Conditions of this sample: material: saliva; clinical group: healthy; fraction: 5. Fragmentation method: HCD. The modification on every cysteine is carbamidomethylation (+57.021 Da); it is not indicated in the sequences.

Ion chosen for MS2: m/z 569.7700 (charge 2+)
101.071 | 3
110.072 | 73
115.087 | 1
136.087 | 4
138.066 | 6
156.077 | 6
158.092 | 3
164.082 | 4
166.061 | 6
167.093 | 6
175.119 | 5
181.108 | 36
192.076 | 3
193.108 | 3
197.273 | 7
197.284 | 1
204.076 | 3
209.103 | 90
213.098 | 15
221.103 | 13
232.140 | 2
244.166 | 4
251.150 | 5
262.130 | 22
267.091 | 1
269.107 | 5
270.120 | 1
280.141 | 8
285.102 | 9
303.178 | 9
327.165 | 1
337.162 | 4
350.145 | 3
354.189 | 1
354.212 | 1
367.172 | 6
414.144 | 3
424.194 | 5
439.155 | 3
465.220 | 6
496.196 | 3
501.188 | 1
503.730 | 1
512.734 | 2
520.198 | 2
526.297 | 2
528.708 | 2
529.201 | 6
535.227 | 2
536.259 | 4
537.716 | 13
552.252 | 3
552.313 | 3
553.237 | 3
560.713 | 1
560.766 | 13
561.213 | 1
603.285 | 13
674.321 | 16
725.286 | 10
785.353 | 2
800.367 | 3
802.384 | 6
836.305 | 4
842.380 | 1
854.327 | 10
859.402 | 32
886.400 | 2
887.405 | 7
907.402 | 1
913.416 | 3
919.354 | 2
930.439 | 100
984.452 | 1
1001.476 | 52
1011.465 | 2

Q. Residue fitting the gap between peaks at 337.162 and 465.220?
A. Here the gap is 128.058, a match for glutamine (Q) with its residue mass of 128.059.

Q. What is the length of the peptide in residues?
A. It contains 12 residues.

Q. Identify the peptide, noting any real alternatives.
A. HAAGQAGNEAGR - 99%

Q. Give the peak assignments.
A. 101.071 [imm Q], 110.072 [imm H], 158.092 [y1-NH3], 175.119 [y1], 181.108 [a2], 209.103 [b2], 232.140 [y2], 262.130 [b3-H2O], 280.141 [b3], 303.178 [y3], 337.162 [b4], 465.220 [b5], 536.259 [b6], 560.766 [precursor-H2O^2], 603.285 [y6], 674.321 [y7], 785.353 [y8-NH3], 802.384 [y8], 842.380 [y9-NH3], 859.402 [y9], 907.402 [b10], 913.416 [y10-NH3], 930.439 [y10], 984.452 [y11-NH3], 1001.476 [y11]

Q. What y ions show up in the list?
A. y1, y2, y3, y6, y7, y8, y9, y10 and y11.

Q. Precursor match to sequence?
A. With a calculated m/z of 569.7710, the error comes to -1.8 ppm.

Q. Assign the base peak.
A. m/z 930.439 is identified as y10, representing the last 10 residues (AGQAGNEAGR), charge 1+.

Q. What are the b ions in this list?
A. b2, b3, b4, b5, b6 and b10.